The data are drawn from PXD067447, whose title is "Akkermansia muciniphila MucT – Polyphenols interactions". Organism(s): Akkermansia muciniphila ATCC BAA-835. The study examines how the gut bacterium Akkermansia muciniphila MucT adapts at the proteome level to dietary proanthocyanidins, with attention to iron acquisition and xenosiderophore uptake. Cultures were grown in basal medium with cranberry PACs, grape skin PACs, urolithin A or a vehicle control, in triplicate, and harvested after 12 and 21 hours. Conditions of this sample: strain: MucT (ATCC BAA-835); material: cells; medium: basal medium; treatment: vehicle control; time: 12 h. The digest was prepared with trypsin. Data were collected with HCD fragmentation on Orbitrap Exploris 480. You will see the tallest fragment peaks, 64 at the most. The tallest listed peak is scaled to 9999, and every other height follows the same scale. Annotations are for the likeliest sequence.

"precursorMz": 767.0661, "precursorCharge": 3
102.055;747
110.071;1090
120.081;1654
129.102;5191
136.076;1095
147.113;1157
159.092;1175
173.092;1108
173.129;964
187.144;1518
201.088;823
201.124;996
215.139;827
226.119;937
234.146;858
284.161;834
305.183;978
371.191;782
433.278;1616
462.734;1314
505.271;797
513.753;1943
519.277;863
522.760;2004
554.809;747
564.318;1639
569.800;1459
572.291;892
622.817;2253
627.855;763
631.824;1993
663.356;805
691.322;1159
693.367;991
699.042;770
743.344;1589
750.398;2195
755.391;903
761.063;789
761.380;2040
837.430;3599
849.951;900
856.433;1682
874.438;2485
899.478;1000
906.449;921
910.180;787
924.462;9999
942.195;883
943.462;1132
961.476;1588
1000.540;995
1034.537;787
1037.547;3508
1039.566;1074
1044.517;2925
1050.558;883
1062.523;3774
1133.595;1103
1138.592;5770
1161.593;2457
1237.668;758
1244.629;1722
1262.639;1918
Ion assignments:
y1 +K	147.113
y2 +S	234.146
y3 +A	305.183
y4 +K	433.278
y5 +M	564.318
y6 +W	750.398
y7 +S	837.430
y8 +S	924.462
y8²⁺	462.734
y9 +I	1037.547
y9²⁺	519.277
y10 +T	1138.592
y10²⁺	569.800
y11 +V	1237.668
b2 +EA	201.088
b8	874.438
b9 +S	961.476
b10 +T	1062.523
b11 +V	1161.593
b12 +T	1262.639
b12²⁺	631.824
y1-H2O	129.102
y8-H2O	906.449
b7-H2O	743.344
b8-H2O	856.433
b9-H2O	943.462
b10-H2O	1044.517
b10-H2O²⁺	522.760
b11-H2O²⁺	572.291
b12-H2O	1244.629
b12-H2O²⁺	622.817
a1	102.055
a2	173.092
a11	1133.595
precursor-H2O³⁺	761.063
int IS-CO	173.129
int TI-CO	187.144
int IS	201.124
int TI	215.139
immonium F	120.081
immonium W	159.092
What it could be:
1) EAAERFGISTVTISSWMKASK	firm, 99%
Modified residues: none
Elemental formula: C101H163N27O32S
Calculated monoisotopic mass: 2298.1678 Da
Error: +3.8 ppm
Cleavages seen: 14 of 20
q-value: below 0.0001